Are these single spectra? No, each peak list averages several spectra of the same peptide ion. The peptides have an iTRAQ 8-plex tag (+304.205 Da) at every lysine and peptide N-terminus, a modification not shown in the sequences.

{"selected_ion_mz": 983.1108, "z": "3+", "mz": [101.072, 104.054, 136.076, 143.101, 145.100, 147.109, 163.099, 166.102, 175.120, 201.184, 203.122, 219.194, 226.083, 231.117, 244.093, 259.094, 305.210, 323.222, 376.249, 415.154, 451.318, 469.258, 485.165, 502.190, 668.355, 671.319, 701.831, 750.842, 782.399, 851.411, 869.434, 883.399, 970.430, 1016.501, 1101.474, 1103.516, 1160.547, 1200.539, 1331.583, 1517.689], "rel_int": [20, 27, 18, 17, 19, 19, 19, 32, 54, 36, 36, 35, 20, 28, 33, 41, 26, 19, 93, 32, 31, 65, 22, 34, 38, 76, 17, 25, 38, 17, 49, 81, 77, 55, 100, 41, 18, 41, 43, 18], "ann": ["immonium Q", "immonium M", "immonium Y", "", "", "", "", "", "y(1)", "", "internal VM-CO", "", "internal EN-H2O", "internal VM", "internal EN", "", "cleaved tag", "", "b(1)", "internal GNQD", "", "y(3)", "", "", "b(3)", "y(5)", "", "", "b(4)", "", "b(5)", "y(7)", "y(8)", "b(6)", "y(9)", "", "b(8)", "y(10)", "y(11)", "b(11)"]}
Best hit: AYENSFSGNQDVMVMSPDSDFFR
Match probability: 0.99
Close rivals: none close
Modified residues: only the fixed ones
Cleavages seen: 15 of 22
Protein match: Modulator of FtsH protease HflC (hflC, P0ABC3)
Protein positions: 302-324
Organism: Escherichia coli
Order not shown by the fragments: Y2-E3, S7-G8, N9-D11, P17-D18, S19-D20

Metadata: The biological source of the sample is Escherichia coli. Frag. method: HCD.